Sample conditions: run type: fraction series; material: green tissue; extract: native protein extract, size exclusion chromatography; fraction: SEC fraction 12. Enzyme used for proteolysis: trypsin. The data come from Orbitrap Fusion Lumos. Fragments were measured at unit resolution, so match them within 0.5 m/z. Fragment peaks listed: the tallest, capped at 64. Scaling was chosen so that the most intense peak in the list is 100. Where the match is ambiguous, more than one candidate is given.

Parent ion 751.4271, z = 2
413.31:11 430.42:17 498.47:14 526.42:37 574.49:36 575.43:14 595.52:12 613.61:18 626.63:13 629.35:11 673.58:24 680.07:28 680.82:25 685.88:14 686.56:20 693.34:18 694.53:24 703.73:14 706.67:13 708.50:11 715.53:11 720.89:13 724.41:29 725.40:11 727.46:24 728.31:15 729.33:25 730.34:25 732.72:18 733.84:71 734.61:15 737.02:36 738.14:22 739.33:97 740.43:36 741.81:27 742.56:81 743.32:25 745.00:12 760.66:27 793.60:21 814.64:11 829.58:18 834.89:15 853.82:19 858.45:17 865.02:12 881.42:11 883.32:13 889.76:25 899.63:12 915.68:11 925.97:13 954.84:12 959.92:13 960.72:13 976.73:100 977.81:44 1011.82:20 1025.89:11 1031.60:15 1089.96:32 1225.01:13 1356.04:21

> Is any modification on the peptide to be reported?
Modifications to report: none.

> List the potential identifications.
ALDLLSESVNSLIK [0.99]

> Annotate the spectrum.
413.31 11 b4
430.42 17 n/a
498.47 14 a5
526.42 37 b5
574.49 36 y5
575.43 14 y5 isotope
595.52 12 b6-H2O
613.61 18 b6
626.63 13 n/a
629.35 11 n/a
673.58 24 y6
680.07 28 n/a
680.82 25 n/a
685.88 14 n/a
686.56 20 n/a
693.34 18 n/a
694.53 24 n/a
703.73 14 n/a
706.67 13 n/a
708.50 11 n/a
715.53 11 n/a
720.89 13 n/a
724.41 29 n/a
725.40 11 n/a
727.46 24 n/a
728.31 15 n/a
729.33 25 n/a
730.34 25 n/a
732.72 18 n/a
733.84 71 n/a
734.61 15 n/a
737.02 36 n/a
738.14 22 n/a
739.33 97 n/a
740.43 36 n/a
741.81 27 n/a
742.56 81 n/a
743.32 25 n/a
745.00 12 n/a
760.66 27 y7
793.60 21 n/a
814.64 11 n/a
829.58 18 b8
834.89 15 n/a
853.82 19 n/a
858.45 17 n/a
865.02 12 n/a
881.42 11 n/a
883.32 13 n/a
889.76 25 y8
899.63 12 n/a
915.68 11 n/a
925.97 13 n/a
954.84 12 n/a
959.92 13 n/a
960.72 13 n/a
976.73 100 y9
977.81 44 y9 isotope
1011.82 20 n/a
1025.89 11 n/a
1031.60 15 n/a
1089.96 32 y10
1225.01 13 n/a
1356.04 21 b13

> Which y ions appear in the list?
y5, y6, y7, y8, y9 and y10.

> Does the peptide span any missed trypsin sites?
None.

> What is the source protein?
SEC7 domain-containing protein (SELMODRAFT_101122, D8RTD8), residues 1175 to 1188 (shared; other genes: 1).